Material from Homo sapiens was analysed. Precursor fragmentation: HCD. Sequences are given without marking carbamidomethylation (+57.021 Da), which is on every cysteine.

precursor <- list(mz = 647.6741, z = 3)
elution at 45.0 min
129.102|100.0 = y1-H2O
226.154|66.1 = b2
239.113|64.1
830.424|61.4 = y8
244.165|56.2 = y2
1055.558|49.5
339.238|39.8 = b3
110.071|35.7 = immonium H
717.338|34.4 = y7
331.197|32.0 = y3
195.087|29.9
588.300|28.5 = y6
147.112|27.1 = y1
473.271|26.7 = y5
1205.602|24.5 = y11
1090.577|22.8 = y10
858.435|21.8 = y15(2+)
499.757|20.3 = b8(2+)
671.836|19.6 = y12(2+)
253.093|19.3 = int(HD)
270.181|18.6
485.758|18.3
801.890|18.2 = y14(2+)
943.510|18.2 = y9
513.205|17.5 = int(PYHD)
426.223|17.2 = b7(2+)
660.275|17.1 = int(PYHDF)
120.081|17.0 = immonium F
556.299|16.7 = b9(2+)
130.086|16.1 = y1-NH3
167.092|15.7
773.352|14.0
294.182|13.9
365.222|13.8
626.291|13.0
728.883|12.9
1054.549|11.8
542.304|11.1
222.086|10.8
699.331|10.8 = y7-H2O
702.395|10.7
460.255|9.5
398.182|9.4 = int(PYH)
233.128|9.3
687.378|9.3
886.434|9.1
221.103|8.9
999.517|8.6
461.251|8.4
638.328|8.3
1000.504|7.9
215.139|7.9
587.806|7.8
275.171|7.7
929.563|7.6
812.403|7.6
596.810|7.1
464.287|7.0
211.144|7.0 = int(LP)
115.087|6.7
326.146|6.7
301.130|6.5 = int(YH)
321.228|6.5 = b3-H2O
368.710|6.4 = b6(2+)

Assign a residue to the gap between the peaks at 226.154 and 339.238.
The gap equals 113.084 and corresponds to leucine or isoleucine (L/I), which has a residue mass of 113.084.

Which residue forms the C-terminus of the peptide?
Lysine (K).

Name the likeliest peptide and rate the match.
PKLPYHDFILEDAASPK
Probability correct: 99%

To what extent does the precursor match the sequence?
Referenced to the computed m/z of 647.6754, the error is -2.0 ppm.